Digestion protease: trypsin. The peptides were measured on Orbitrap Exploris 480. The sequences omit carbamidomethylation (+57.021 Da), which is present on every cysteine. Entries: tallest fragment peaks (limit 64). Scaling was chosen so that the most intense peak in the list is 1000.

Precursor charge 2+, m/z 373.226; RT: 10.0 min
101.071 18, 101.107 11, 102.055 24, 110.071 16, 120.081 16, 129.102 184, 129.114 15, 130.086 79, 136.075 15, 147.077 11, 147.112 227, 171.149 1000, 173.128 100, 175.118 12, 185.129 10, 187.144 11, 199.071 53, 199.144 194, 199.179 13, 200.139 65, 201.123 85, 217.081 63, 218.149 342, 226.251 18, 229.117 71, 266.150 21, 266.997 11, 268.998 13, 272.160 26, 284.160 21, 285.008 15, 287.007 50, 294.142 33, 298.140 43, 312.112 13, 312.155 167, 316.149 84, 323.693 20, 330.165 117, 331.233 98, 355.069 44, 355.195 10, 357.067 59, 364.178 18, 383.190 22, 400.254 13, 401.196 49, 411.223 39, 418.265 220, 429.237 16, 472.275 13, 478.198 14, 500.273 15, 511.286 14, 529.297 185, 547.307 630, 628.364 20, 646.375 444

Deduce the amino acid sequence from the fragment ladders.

In neutral form, the 2+ precursor at m/z 373.226 has a mass of 744.437 Da.

y ladder from the C-terminus, baseline water + proton = 19.018:
y1 147.112: +128.094 = K
y2 218.149: +71.037 = A
y3 331.233: +113.084 = L/I
y4 418.265: +87.032 = S
y5 547.307: +129.042 = E
y6 646.375: +99.068 = V
From the end of the y ladder to the whole peptide (MH+): 99.07 = V

Record: peptide VVESLAK, matched; mass 744.438 Da, calculated. The steps do not tell L from I, so the letters chosen there are not shown by the ladders.

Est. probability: 99%
Peak assignments:
- a2, 171.149
- y5, 547.307
- y6, 646.375
- y2, 218.149
- y1, 147.112
- y4, 418.265
- b2, 199.144
- y5-18, 529.297
- y1-18, 129.102
- int. ESL-18, 312.155
- int. ESL, 330.165
- y3, 331.233
- y2-17, 201.123
- int. VES, 316.149
- y1-17, 130.086
- int. VE, 229.117
- y2-18, 200.139
- int. ES, 217.081
- int. ES-18, 199.071
- int. VES-18, 298.140
- int. SLA, 272.160
- imm(E), 102.055
- y6-18, 628.364
- y6^2, 323.693
- int. VESL, 429.237
- y4-18, 400.254
- imm(K), 101.107
- int. LA, 185.129